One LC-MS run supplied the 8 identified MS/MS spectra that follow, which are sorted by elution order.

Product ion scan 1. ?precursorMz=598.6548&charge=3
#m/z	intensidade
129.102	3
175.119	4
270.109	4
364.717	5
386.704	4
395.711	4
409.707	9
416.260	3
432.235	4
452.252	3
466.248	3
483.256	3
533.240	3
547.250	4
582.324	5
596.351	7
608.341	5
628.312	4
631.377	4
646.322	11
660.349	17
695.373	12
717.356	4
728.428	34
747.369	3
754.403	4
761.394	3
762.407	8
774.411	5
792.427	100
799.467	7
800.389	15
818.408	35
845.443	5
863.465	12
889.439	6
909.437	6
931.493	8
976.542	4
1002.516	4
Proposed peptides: {"M[+15.9949]QKEITALAPSSM[+15.9949]KVK": "99%"}
Formula: C76H136N20O25S2
Calculated monoisotopic mass: 1792.9427 Da
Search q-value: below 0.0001
Assignments:
| m/z | ion |
|---|---|
| 129.102 | y1-H2O |
| 409.707 | b7++ |
| 432.235 | y8++ |
| 466.248 | b8++ |
| 533.240 | b4 |
| 547.250 | internal PSSM[+15.9949]K |
| 582.324 | b5-CH4SO |
| 608.341 | y5 |
| 628.312 | b5-H2O |
| 631.377 | y6-CH4SO |
| 646.322 | b5 |
| 695.373 | y6 |
| 728.428 | y7-CH4SO |
| 747.369 | b6 |
| 754.403 | b7-CH4SO |
| 774.411 | y7-H2O |
| 792.427 | y7 |
| 799.467 | y8-CH4SO |
| 800.389 | b7-H2O |
| 818.408 | b7 |
| 863.465 | y8 |
| 931.493 | b8 |
| 976.542 | y9 |

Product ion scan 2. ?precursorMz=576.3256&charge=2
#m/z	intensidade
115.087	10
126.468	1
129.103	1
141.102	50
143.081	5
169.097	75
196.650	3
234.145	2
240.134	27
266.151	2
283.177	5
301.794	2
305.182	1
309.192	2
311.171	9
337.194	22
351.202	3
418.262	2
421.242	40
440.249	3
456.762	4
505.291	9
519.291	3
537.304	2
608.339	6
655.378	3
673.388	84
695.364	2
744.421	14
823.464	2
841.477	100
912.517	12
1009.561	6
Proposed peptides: {"AAPAPAPASLASK": "99%"}
Formula: C51H86N14O16
Calculated monoisotopic mass: 1150.6346 Da
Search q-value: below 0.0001
From protein: Uncharacterized protein (SMACR_08579, A0A8S8ZXX0)
Assignments:
| m/z | ion |
|---|---|
| 115.087 | a2 |
| 129.103 | y1-H2O |
| 141.102 | internal AP-CO |
| 143.081 | b2 |
| 169.097 | internal AP |
| 234.145 | y2 |
| 240.134 | b3 |
| 266.151 | internal PAP |
| 283.177 | a4 |
| 305.182 | y3 |
| 311.171 | b4 |
| 337.194 | y7++ |
| 418.262 | y4 |
| 421.242 | y9++ |
| 440.249 | internal PASLA |
| 456.762 | y10++ |
| 505.291 | y5 |
| 537.304 | internal PAPASL |
| 655.378 | y7-H2O |
| 673.388 | y7 |
| 744.421 | y8 |
| 823.464 | y9-H2O |
| 841.477 | y9 |
| 912.517 | y10 |
| 1009.561 | y11 |

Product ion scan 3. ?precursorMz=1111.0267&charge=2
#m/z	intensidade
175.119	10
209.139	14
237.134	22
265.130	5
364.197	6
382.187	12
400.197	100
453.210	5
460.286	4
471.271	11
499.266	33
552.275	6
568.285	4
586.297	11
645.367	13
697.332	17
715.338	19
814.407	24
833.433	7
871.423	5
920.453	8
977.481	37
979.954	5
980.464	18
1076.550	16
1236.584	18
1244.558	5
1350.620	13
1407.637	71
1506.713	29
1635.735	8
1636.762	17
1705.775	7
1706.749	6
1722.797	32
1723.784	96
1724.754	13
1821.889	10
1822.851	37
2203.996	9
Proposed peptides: {"YVHVSEVGNC[+57.0215]VGSGMGGATALR": "99%"}
Formula: C92H149N29O31S2
Calculated monoisotopic mass: 2220.0416 Da
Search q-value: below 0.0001
From protein: Fatty acid synthase subunit alpha (SMACR_00841, A0A8S8ZM27)
Assignments:
| m/z | ion |
|---|---|
| 175.119 | y1 |
| 209.139 | internal VH-CO |
| 237.134 | internal VH |
| 382.187 | b3-H2O |
| 400.197 | b3 |
| 453.210 | internal HVSE |
| 460.286 | y4 |
| 471.271 | a4 |
| 499.266 | b4 |
| 568.285 | b5-H2O |
| 586.297 | b5 |
| 645.367 | y7 |
| 697.332 | b6-H2O |
| 715.338 | b6 |
| 814.407 | b7 |
| 833.433 | y9 |
| 871.423 | b8 |
| 920.453 | y10 |
| 977.481 | y11 |
| 979.954 | y20++ |
| 1076.550 | y12 |
| 1236.584 | y13 |
| 1244.558 | b11 |
| 1350.620 | y14 |
| 1407.637 | y15 |
| 1506.713 | y16 |
| 1705.775 | y18-NH3 |
| 1722.797 | y18 |

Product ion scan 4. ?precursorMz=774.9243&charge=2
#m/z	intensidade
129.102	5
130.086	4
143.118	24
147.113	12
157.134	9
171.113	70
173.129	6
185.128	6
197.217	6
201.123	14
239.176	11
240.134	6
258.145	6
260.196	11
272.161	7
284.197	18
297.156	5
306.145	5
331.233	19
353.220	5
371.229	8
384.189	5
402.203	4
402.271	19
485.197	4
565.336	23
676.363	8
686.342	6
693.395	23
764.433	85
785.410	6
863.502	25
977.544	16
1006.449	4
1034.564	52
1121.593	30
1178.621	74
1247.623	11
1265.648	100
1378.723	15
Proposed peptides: {"VALSGSGNVAQYAALK": "99%"}
Formula: C68H113N19O22
Calculated monoisotopic mass: 1547.8308 Da
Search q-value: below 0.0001
From protein: Glutamate dehydrogenase (SMACR_07546, A0A8S9A0U9)
Assignments:
| m/z | ion |
|---|---|
| 129.102 | y1-H2O |
| 130.086 | y1-NH3 |
| 143.118 | a2 |
| 147.113 | y1 |
| 157.134 | internal AL-CO |
| 171.113 | b2 |
| 173.129 | internal LS-CO |
| 185.128 | internal AL |
| 201.123 | internal LS |
| 240.134 | internal LSG-H2O |
| 258.145 | internal LSG |
| 260.196 | y2 |
| 272.161 | internal ALS |
| 284.197 | b3 |
| 306.145 | internal YAA |
| 331.233 | y3 |
| 353.220 | b4-H2O |
| 371.229 | b4 |
| 402.271 | y4 |
| 565.336 | y5 |
| 676.363 | y6-NH3 |
| 686.342 | b8 |
| 693.395 | y6 |
| 764.433 | y7 |
| 785.410 | b9 |
| 863.502 | y8 |
| 977.544 | y9 |
| 1034.564 | y10 |
| 1121.593 | y11 |
| 1178.621 | y12 |
| 1247.623 | y13-H2O |
| 1265.648 | y13 |
| 1378.723 | y14 |

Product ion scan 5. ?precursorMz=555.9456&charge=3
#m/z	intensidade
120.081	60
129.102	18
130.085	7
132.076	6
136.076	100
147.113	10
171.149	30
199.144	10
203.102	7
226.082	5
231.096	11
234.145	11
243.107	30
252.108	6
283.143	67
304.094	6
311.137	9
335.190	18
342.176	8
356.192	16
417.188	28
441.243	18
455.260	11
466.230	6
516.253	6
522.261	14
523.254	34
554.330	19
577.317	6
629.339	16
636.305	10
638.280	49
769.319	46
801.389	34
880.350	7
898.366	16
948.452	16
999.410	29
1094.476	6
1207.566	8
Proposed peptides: {"VVNQLLTEMDGMTSK": "99%"}
Formula: C69H120N18O25S2
Calculated monoisotopic mass: 1664.8113 Da
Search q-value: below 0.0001
From protein: CDC48 protein (SMACR_00109, A0A8S8ZNS3)
Assignments:
| m/z | ion |
|---|---|
| 129.102 | y1-H2O |
| 130.085 | y1-NH3 |
| 147.113 | y1 |
| 171.149 | a2 |
| 199.144 | b2 |
| 234.145 | y2 |
| 304.094 | internal MDG |
| 335.190 | y3 |
| 342.176 | internal VNQ |
| 356.192 | internal NQL |
| 441.243 | b4 |
| 455.260 | internal VNQL |
| 466.230 | y4 |
| 523.254 | y5 |
| 554.330 | b5 |
| 638.280 | y6 |
| 769.319 | y7 |
| 880.350 | y8-H2O |
| 898.366 | y8 |
| 999.410 | y9 |
| 1094.476 | y10-H2O |
| 1207.566 | y11-H2O |

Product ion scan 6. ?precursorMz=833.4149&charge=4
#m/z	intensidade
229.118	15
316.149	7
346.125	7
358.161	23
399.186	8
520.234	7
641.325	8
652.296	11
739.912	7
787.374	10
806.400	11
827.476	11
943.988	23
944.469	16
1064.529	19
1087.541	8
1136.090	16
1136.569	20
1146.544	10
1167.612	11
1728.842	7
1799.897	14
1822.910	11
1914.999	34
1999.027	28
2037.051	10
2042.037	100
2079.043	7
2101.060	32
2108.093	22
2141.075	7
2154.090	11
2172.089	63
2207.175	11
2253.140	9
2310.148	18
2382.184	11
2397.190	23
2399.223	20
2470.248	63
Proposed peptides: {"DVTTSEEVAQVATISANGDKHIGELIASAM[+15.9949]EK": "90%"}
Formula: C139H232N38O54S
Calculated monoisotopic mass: 3329.6297 Da
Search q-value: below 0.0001
From protein: Heat shock protein 60 (SMACR_02337, A0A8S8ZTK5)
Assignments:
| m/z | ion |
|---|---|
| 316.149 | b3 |
| 346.125 | internal SEE |
| 358.161 | internal EEV |
| 399.186 | b4-H2O |
| 652.296 | y6 |
| 1064.529 | y10 |
| 1136.090 | y22++ |
| 1728.842 | y16 |
| 1799.897 | y17 |
| 2037.051 | y20-CH4SO |
| 2101.060 | y20 |
| 2108.093 | y21-CH4SO |
| 2154.090 | y21-H2O |
| 2172.089 | y21 |
| 2207.175 | y22-CH4SO |
| 2253.140 | y22-H2O |
| 2382.184 | y23-NH3 |
| 2399.223 | y23 |
| 2470.248 | y24 |

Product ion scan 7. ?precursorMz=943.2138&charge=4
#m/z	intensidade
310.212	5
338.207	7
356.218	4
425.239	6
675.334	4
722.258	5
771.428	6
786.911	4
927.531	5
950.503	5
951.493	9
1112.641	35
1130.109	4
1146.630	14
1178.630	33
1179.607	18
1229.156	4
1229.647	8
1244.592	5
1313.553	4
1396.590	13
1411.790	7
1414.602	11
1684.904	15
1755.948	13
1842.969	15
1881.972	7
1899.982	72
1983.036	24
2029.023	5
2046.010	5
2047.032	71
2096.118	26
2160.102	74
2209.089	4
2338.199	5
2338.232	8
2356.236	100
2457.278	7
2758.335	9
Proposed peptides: {"ELLSSYGFDGDETPVIM[+15.9949]GSALC[+57.0215]ALDGKRPEIGVEK": "90%"}
Formula: C163H261N41O57S2
Calculated monoisotopic mass: 3768.8226 Da
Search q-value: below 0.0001
From protein: Elongation factor Tu (SMACR_02588, A0A8S8ZRP3)
Assignments:
| m/z | ion |
|---|---|
| 310.212 | internal PVI |
| 338.207 | b3-H2O |
| 356.218 | b3 |
| 425.239 | b4-H2O |
| 675.334 | b6-H2O |
| 771.428 | y7 |
| 927.531 | y8 |
| 950.503 | y18++ |
| 1112.641 | y10 |
| 1130.109 | y21++ |
| 1146.630 | y22-CH4SO++ |
| 1178.630 | y22++ |
| 1229.156 | y23++ |
| 1229.647 | y23++ M+1 |
| 1313.553 | b12 |
| 1396.590 | b13-H2O |
| 1411.790 | y13 |
| 1414.602 | b13 |
| 1684.904 | y15 |
| 1755.948 | y16 |
| 1842.969 | y17 |
| 1881.972 | y18-H2O |
| 1899.982 | y18 |
| 1983.036 | y19-CH4SO |
| 2029.023 | y19-H2O |
| 2047.032 | y19 |
| 2096.118 | y20-CH4SO |
| 2160.102 | y20 |
| 2338.232 | y22-H2O |
| 2356.236 | y22 |
| 2457.278 | y23 |
| 2758.335 | y26 |

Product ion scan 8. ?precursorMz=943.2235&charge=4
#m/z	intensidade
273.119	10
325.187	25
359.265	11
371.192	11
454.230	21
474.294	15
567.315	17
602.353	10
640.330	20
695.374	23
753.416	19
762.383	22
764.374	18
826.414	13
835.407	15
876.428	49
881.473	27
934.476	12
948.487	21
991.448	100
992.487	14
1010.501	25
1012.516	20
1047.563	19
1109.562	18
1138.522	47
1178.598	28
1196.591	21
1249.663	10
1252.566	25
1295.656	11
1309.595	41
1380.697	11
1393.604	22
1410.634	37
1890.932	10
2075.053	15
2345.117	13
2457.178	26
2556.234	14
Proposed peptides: {"VSPVQELQMTTVLDANVHNLAVTGNFDNC[+57.0215]QDIVK": "90%"}
Formula: C161H261N45O55S2
Calculated monoisotopic mass: 3768.8451 Da
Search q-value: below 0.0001
From protein: Threonine synthase (SMACR_08873, A0A8S8ZFR0)
Assignments:
| m/z | ion |
|---|---|
| 273.119 | internal TGN |
| 325.187 | internal PVQ |
| 359.265 | y3 |
| 371.192 | internal QEL |
| 454.230 | internal PVQE |
| 474.294 | y4 |
| 567.315 | internal PVQEL |
| 602.353 | y5 |
| 640.330 | b6 |
| 695.374 | internal PVQELQ |
| 753.416 | b7 |
| 762.383 | y6 |
| 876.428 | y7 |
| 881.473 | b8 |
| 991.448 | y8 |
| 1012.516 | b9 |
| 1138.522 | y9 |
| 1196.591 | b11-H2O |
| 1252.566 | y10 |
| 1309.595 | y11 |
| 1393.604 | y12-NH3 |
| 1410.634 | y12 |
| 2457.178 | y22 |
| 2556.234 | y23 |

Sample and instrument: The sample material stems from Sordaria macrospora. The protease here was trypsin.